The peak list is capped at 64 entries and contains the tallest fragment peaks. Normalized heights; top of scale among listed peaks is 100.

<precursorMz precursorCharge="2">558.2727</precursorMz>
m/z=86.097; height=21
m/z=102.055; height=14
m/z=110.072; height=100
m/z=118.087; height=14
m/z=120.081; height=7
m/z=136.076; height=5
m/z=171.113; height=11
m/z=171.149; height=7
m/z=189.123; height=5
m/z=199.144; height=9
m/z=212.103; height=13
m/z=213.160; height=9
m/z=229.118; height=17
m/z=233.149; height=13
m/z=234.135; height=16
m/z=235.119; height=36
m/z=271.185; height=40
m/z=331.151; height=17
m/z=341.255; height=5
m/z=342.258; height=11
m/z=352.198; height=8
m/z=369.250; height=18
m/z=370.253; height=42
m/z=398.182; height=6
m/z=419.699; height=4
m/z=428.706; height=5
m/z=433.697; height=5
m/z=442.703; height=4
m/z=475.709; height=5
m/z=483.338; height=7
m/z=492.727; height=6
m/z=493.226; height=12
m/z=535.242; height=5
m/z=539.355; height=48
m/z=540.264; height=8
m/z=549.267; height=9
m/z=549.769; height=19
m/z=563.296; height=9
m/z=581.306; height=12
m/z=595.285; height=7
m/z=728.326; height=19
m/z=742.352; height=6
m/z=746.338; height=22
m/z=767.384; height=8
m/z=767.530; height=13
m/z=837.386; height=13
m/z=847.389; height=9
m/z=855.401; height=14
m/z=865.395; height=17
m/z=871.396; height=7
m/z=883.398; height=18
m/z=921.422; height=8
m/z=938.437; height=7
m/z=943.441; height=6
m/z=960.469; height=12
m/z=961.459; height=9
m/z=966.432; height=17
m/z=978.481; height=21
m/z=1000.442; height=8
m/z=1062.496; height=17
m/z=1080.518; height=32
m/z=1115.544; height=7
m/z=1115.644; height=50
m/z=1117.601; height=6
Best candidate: HPNWPNHTL, probability 99%
Precursor mass error: +0.0 ppm; Bonds covered: 7 of 8; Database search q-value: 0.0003; Protein: Guanylate-binding protein 5 (GBP5, Q96PP8); Residues: 85-93; Order taken from the database: P5-N6
Matched peaks: 110.072 (H immonium) | 235.119 (b2) | 746.338 (b6) | 978.481 (y8) | 86.097 (L/I immonium) | 728.326 (b6-H2O) | 883.398 (b7) | 966.432 (b8-H2O) | 331.151 (b3-H2O) | 855.401 (a7) | 233.149 (y2) | 212.103 (int PN) | 581.306 (y5) | 960.469 (y8-H2O) | 563.296 (y5-H2O) | 549.267 (prec-H2O++) | 961.459 (y8-NH3) | 352.198 (y3-H2O) | 767.384 (y6) | 1115.544 (prec) | 492.727 (b8++) | 398.182 (int PNW) | 535.242 (b4)

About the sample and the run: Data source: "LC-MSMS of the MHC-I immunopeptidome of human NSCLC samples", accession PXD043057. Species of origin: Homo sapiens. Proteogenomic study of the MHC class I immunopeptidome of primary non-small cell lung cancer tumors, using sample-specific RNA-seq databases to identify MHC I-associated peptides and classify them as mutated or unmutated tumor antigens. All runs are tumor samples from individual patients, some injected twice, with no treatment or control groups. Recorded for this sample: material: lung tumor tissue; clinical group: non-small cell lung carcinoma; extract: MHC class I immunoprecipitation (W6/32), eluted peptides. Measurement was carried out with no protease digestion. Source instrument: orbitrap.